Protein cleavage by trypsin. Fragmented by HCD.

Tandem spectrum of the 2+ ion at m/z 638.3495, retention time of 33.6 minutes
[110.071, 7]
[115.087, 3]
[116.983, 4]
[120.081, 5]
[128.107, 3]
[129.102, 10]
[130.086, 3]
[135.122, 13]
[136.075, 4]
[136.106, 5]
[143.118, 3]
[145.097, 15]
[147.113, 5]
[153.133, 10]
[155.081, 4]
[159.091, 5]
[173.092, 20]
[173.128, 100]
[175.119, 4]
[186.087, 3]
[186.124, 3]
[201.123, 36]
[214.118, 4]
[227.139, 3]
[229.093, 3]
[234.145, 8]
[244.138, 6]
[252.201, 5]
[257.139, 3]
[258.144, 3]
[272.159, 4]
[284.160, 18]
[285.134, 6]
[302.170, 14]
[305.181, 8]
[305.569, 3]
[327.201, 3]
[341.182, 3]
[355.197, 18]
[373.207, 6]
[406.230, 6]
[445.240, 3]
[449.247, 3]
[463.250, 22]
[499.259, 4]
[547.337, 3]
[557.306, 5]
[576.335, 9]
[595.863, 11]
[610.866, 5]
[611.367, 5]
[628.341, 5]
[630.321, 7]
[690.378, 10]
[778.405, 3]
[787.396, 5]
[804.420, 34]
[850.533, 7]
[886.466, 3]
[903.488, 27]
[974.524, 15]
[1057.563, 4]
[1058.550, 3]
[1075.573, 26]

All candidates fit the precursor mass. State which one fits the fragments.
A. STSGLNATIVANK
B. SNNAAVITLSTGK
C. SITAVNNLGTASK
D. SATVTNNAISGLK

SITAVNNLGTASK (C). Totals of matched b and y ions: 1 for A, 2 for B, 14 for C and 1 for D.

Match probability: 0.99
Marked peaks: 129.102 is y1-H2O, 130.086 is y1-NH3, 145.097 is int TA-CO, 147.113 is y1, 155.081 is int TA-H2O, 173.092 is int TA, 173.128 is a2, 186.124 is int VN-CO, 201.123 is b2, 214.118 is int VN, 229.093 is int NN, 234.145 is y2, 272.159 is int TAV, 284.160 is b3-H2O, 302.170 is b3, 305.181 is y3, 355.197 is b4-H2O, 373.207 is b4, 406.230 is y4, 445.240 is y5-H2O, 463.250 is y5, 576.335 is y6, 690.378 is y7, 787.396 is y8-NH3, 804.420 is y8, 886.466 is y9-NH3, 903.488 is y9, 974.524 is y10, 1057.563 is y11-H2O, 1058.550 is y11-NH3, 1075.573 is y11